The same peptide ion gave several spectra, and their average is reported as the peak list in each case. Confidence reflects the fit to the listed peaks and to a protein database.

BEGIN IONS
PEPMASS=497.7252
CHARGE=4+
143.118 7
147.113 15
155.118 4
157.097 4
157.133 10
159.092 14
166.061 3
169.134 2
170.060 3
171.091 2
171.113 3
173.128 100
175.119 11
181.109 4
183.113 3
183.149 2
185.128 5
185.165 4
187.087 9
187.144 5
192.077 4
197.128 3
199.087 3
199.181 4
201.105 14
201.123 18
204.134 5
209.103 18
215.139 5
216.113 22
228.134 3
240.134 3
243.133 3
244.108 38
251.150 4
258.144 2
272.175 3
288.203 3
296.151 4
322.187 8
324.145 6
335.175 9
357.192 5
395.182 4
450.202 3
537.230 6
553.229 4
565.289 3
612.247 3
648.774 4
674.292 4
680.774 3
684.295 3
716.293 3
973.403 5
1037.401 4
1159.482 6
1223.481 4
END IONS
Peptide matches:
  TVGWIAHWSEM[Oxidation]HSDGMK | confident
Formula: C87H126N24O26S2; Theoretical neutral mass: 1986.8717 Da; Residues the ladder does not order: T1-V2, W4-I5, S9-M11, G15-M16
Fragment ions: 147.113 (y1+), 335.175 (y3+), 450.202 (y4+), 537.230 (y5+), 674.292 (y6+), 1037.401 (y9+), 1223.481 (y10+), 612.247 (y10++), 680.774 (y11++), 716.293 (y12++), 201.123 (b2+), 258.144 (b3+), 973.403 (y9-CH4SO+), 1159.482 (y10-CH4SO+), 648.774 (y11-CH4SO++), 684.295 (y12-CH4SO++), 183.113 (b2-H2O+), 240.134 (b3-H2O+), 173.128 (a2+), 157.097 (internal VG), 157.133 (internal IA-CO), 181.109 (internal AH-CO), 185.128 (internal IA), 209.103 (internal AH), 216.113 (internal GW-CO), 244.108 (internal GW), 296.151 (internal HW-CO), 322.187 (internal IAH), 324.145 (internal HW), 357.192 (internal GWI), 395.182 (internal AHW), 159.092 (imm(W))

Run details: Sample origin: Escherichia coli. Ions fragmented via HCD.